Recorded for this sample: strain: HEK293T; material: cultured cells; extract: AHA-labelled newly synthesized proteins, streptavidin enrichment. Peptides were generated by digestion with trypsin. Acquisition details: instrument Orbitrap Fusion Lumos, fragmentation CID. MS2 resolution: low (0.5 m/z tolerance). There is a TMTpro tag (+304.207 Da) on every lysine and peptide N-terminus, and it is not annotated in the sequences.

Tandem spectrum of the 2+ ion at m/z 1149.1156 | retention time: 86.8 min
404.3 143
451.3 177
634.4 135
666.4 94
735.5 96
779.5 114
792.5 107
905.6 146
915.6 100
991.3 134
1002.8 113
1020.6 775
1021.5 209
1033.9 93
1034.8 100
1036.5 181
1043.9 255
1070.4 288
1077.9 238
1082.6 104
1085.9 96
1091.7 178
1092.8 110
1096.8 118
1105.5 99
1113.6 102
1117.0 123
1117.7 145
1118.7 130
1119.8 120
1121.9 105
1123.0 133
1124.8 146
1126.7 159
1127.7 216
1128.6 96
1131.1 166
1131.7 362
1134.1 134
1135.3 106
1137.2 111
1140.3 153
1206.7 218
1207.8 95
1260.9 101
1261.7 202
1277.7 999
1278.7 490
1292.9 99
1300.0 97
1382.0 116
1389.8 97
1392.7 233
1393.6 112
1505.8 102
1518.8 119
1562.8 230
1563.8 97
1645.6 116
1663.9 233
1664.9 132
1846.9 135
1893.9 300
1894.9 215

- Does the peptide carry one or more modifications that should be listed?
  No, none to report.

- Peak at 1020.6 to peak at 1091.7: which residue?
  Observed 71.1, residue mass 71.0, matched to alanine (A).

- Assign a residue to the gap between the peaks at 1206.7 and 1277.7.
  The gap comes to 71.0. The residue that fits is alanine (A), residue mass 71.0.

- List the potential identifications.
  VTETGLDAGLQELSYLQR - very strong

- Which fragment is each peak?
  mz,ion
666.4,y5+
779.5,y6+
1036.5,y8+
1206.7,y10+
1277.7,y11+
1392.7,y12+
1505.8,y13+
1562.8,y14+
1663.9,y15+
1893.9,y17+
404.3,b1+
634.4,b3+
735.5,b4+
792.5,b5+
905.6,b6+
1020.6,b7+
1091.7,b8+
1261.7,b10+
1389.8,b11+
1518.8,b12+
1140.3,precursor-H2O++
1021.5,b7+ isotope
1092.8,b8+ isotope
1207.8,y10+ isotope
1278.7,y11+ isotope
1393.6,y12+ isotope
1563.8,y14+ isotope
1664.9,y15+ isotope
1894.9,y17+ isotope